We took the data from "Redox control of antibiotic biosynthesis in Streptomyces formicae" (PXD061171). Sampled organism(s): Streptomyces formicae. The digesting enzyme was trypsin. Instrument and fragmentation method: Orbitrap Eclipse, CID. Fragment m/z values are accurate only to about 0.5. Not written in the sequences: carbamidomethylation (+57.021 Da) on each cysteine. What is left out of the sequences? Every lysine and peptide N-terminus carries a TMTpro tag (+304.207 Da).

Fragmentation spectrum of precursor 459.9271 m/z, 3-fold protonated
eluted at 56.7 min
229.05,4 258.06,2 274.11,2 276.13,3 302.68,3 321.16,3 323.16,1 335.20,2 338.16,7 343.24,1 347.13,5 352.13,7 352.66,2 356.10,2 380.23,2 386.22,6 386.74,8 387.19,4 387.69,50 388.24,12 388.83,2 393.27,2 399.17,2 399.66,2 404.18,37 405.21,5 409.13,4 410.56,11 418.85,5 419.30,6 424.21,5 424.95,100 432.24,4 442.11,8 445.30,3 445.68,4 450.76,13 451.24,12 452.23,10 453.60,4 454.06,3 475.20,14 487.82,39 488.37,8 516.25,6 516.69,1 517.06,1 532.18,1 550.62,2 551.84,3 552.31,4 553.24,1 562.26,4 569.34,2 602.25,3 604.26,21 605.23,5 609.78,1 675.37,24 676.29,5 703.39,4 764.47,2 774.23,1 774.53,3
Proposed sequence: ADALVEAGATR, probability 0.99
Modifications: only the fixed ones
Chemical formula: C52[13C]7H101N15[15N]2O20
Intensity explained: 47%
Cleavages seen: 8 of 10
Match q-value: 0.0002
From protein: 2-hydroxy-3-oxopropionate reductase (KY5_2475c, A0A291Q7M2)
Taxon: Streptomyces formicae
Precursor neutral mass: 1376.759 Da
Residues whose order the peaks leave open: A1-A3
Ion assignments: 387.69 is b5^2, 487.82 is b7^2, 404.18 is y4, 675.37 is b4, 604.26 is y6, 475.20 is y5, 352.13 is y7^2, 516.25 is b8^2, 386.22 is y4-18, 605.23 is y6+i, 347.13 is y3, 676.29 is b4+i, 405.21 is y4+i, 562.26 is b3, 703.39 is y7, 774.53 is b5, 276.13 is y2, 302.68 is y6^2, 602.25 is b10^2